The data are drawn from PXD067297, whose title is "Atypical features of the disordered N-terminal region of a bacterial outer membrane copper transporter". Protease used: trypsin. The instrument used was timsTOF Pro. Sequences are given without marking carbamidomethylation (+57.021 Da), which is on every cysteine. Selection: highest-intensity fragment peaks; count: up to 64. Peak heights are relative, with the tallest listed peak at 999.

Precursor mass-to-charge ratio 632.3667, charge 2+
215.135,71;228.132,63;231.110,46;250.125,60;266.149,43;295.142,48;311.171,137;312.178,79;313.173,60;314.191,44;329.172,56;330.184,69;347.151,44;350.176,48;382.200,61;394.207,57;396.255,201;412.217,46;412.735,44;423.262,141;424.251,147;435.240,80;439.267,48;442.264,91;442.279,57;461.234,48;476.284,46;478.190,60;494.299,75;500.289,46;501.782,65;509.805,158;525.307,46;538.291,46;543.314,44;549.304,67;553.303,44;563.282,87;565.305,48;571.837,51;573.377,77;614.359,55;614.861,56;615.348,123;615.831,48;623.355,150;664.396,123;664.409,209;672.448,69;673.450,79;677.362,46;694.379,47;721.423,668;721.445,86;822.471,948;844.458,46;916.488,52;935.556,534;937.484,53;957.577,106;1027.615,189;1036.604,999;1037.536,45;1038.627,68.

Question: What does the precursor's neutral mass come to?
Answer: 1262.719 Da. Working: subtract the proton mass 1.00728 from the m/z, then multiply by 2.

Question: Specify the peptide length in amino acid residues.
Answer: Residue count: 12.

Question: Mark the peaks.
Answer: y3 423.262; y4 494.299; y6 664.409; y7 721.423; y8 822.471; y9 935.556; y10 1036.604; b2 228.132; b4 442.264; b5 543.314; y4-H2O 476.284; y10-H2O 2+ 509.805; b3-H2O 311.171; b4-H2O 424.251; b5-H2O 525.307; parent-H2O 2+ 623.355

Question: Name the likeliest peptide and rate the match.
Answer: NLTLTGGLAYLK
Estimated confidence: secure

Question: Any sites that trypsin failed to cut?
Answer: Missed sites: 0.